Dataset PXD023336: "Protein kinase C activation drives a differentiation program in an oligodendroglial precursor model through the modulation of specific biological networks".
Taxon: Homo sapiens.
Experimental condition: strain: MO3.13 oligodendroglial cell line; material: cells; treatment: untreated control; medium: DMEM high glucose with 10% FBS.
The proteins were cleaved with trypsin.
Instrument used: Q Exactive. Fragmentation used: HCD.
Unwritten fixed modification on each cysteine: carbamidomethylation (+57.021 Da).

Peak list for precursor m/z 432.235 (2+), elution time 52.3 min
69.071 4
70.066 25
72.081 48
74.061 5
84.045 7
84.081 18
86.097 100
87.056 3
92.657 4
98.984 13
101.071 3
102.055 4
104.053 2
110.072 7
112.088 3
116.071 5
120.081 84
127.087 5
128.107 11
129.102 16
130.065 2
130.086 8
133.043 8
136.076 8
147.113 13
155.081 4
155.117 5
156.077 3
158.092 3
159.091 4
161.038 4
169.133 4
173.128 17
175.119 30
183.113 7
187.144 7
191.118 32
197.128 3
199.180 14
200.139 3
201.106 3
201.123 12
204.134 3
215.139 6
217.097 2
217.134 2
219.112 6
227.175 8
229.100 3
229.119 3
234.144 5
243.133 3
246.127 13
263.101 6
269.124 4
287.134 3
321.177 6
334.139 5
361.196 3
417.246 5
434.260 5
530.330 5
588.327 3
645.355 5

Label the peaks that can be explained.
84.045 immonium E-H2O
86.097 immonium L/I
102.055 immonium E
112.088 immonium R-NH3
120.081 immonium F
158.092 y1-NH3
175.119 y1
191.118 a2
199.180 int(II-CO)
201.123 int(DI-CO)
215.139 int(IE-CO)
219.112 b2
227.175 int(II)
229.119 int(DI)
243.133 int(IE)
263.101 int(FD)
287.134 y2-NH3
334.139 b3
417.246 y3
530.330 y4
645.355 y5

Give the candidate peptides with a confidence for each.
AFDIIER
Certainty: 0.95

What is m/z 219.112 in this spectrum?
That's b2 at m/z 219.112, in other words the first 2 residues (AF), charge 1+.

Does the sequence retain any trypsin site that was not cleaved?
Zero.